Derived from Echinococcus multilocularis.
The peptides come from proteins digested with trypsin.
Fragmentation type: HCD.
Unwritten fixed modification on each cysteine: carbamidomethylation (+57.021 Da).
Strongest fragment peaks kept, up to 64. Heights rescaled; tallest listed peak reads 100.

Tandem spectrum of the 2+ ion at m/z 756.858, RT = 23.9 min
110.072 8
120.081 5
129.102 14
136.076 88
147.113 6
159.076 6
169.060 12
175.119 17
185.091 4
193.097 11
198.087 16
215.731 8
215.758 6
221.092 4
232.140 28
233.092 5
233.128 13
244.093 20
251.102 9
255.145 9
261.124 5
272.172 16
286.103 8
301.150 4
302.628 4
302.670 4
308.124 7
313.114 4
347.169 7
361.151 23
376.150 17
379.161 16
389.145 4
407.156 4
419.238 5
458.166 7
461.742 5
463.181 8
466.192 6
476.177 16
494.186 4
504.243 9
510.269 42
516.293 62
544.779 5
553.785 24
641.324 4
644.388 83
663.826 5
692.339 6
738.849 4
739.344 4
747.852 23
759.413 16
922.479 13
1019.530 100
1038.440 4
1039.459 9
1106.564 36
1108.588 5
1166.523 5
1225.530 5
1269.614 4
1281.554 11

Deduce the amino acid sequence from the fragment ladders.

In neutral form, the 2+ precursor at m/z 756.858 has a mass of 1511.701 Da.

Beginning at water plus a proton (19.018), read the y ions from the C-terminus:
y1 175.119: +156.101 = R
y2 272.172: +97.053 = P
y3 419.238: +147.066 = F
y4 516.293: +97.055 = P
y5 644.388: +128.095 = K
y6 759.413: +115.025 = D
y7 922.479: +163.066 = Y
y8 1019.530: +97.051 = P
y9 1106.564: +87.034 = S
y10 1269.614: +163.050 = Y
From the final y ion to the whole peptide (MH+): 243.09 = tentatively D + Q, or E + N, or G + W, order unknown

b-ion ladder, read starting at the N-terminus, from a single proton (1.007):
b ion 244.093: +243.086 = tentatively D + Q, or E + N, or G + W, order unknown
b ion 407.156: +163.063 = Y
b ion 494.186: +87.030 = S

Reading, N- to C-terminus: [243.086]YSPYDKPFPR (unresolved stretches are given as masses).

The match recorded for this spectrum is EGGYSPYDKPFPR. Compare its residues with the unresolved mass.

243.086 = EGG (calculated 243.086)
The peptide's calculated mass is 1511.704 Da.

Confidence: confident, 99%
Labelled peaks:
  120.081 F immonium
  136.076 Y immonium
  159.076 a2
  169.060 b2-H2O
  175.119 y1
  185.091 int SP
  193.097 int GY-CO
  221.092 int GY
  233.092 int YS-H2O
  233.128 int PY-CO
  244.093 b3
  251.102 int YS
  255.145 y2-NH3
  261.124 int PY
  272.172 y2
  308.124 int GYS
  376.150 int PYD
  379.161 a4
  389.145 b4-H2O
  407.156 b4
  419.238 y3
  461.742 y7^2
  463.181 int SPYD
  466.192 a5
  476.177 b5-H2O
  494.186 b5
  504.243 int PYDK
  510.269 y8^2
  516.293 y4
  544.779 y9-H2O^2
  553.785 y9^2
  644.388 y5
  663.826 y11^2
  692.339 y12^2
  747.852 precursor-H2O^2
  759.413 y6
  922.479 y7
  1019.530 y8
  1106.564 y9
  1269.614 y10